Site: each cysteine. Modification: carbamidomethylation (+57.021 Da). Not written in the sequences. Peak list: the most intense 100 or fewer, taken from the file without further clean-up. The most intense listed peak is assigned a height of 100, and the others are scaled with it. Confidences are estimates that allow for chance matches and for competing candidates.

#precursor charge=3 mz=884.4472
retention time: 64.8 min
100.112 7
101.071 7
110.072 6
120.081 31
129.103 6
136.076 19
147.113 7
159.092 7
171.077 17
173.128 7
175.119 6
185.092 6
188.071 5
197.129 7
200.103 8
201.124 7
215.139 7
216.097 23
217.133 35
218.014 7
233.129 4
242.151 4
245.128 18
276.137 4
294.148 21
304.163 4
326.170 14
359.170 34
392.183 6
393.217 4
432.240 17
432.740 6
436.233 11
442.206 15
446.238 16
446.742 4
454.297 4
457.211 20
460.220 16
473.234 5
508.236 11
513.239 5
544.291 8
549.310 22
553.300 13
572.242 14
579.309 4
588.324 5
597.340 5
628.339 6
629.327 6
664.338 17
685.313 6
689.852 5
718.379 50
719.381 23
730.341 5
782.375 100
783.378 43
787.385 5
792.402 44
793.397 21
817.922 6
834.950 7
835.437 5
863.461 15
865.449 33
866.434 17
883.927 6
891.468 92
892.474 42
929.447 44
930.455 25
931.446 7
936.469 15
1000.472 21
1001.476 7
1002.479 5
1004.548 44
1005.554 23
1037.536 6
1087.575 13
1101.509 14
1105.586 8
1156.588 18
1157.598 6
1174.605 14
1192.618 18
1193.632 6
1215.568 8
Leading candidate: AQVHLDQVITSPFNTAFPLDYM(ox)K
Assignment confidence: confident
Monoisotopic mass: 2650.3101 Da | Mass error: +3.6 ppm | Share of listed intensity explained: 79% | Bonds covered: 19 of 22 | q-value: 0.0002 | Organism: Mus musculus | Residues whose order the peaks leave open: A1-Q2, V3-H4, P12-F13
What each peak is:
Imm-Q	101.071
Imm-H	110.072
Imm-F	120.081
y1-H2O	129.103
Imm-Y	136.076
y1	147.113
int. SP	185.092
int. IT-H2O	197.129
b2	200.103
int. IT	215.139
int. NT	216.097
int. PF-CO	217.133
int. PF	245.128
y2-H2O	276.137
y2	294.148
int. PLD	326.170
int. PFN	359.170
int. LDY	392.183
b4	436.233
b8++	446.238
b8++ iso1	446.742
y3	457.211
int. PFNT	460.220
y4-CH4SO	508.236
b10-H2O++	544.291
b5	549.310
b10++	553.300
y4	572.242
b6	664.338
y5	685.313
y6-CH4SO	718.379
y6-CH4SO iso1	719.381
y12++	730.341
y6	782.375
y6 iso1	783.378
b7	792.402
b15-NH3++	817.922
y7-CH4SO	865.449
b8	891.468
b8 iso1	892.474
y7	929.447
y7 iso1	930.455
y8	1000.472
y8 iso1	1001.476
y8 iso2	1002.479
b9	1004.548
b9 iso1	1005.554
b10-H2O	1087.575
y9	1101.509
b10	1105.586
b11-H2O	1174.605
b11	1192.618
y10	1215.568

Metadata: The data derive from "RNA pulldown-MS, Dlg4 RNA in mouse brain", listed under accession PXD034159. This sample is of Mus musculus origin. The protein sample was treated with trypsin for digestion. The peptides were measured on Q Exactive HF.